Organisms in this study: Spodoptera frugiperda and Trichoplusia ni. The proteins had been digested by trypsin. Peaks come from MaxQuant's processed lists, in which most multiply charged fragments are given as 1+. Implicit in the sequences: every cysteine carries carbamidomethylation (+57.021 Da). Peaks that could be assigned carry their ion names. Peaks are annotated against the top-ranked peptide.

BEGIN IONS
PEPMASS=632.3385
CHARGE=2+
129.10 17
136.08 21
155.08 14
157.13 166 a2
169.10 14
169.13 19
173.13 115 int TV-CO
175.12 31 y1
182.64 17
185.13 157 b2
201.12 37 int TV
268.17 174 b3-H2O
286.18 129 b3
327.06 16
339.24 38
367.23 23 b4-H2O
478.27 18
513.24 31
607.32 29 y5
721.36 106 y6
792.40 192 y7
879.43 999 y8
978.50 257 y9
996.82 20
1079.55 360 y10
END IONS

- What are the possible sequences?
  ALTVSANEGFVR (0.99)

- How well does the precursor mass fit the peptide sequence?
  Computed m/z 632.3382, giving +0.4 ppm error.

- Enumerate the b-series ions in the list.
  b2 and b3.